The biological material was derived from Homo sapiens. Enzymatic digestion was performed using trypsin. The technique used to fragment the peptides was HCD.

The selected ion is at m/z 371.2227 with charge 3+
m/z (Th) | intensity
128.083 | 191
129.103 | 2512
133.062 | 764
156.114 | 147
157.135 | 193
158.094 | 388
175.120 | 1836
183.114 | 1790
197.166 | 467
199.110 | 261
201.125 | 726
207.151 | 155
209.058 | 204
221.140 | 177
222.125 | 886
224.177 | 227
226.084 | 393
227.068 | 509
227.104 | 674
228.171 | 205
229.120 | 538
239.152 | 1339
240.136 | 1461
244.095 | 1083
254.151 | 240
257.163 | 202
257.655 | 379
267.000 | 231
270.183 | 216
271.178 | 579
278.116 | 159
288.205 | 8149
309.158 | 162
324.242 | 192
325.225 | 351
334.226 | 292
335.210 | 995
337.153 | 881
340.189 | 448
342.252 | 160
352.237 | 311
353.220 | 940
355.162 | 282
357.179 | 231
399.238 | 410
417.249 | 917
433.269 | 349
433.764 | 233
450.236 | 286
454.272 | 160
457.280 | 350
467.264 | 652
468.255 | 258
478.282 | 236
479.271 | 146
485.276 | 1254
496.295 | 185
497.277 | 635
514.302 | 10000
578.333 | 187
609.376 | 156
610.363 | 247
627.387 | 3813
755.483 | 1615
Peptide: LDQKLPELR
Conf.: 99%
Lower-ranked matches: n/a
Precursor mass error: +5.9 ppm
Explained intensity: 66%
Source protein: 1-aminocyclopropane-1-carboxylate synthase-like protein 1 (ACCS, Q96QU6)
Organism: Homo sapiens
Precursor neutral mass: 1110.646 Da
Ion assignments:
y1	175.120
y2	288.205
y3	417.249
y4	514.302
y4(2+)	257.655
y5	627.387
y6	755.483
b2	229.120
b3	357.179
b4	485.276
y1-NH3	158.094
y2-NH3	271.178
y3-H2O	399.238
y4-H2O	496.295
y4-NH3	497.277
y5-H2O	609.376
y5-NH3	610.363
y7-H2O(2+)	433.269
y7-NH3(2+)	433.764
b4-H2O	467.264
a2	201.125
a4	457.280
int PE-CO	199.110
int PE	227.104
int DQ	244.095
int QK	257.163
int LPE	340.189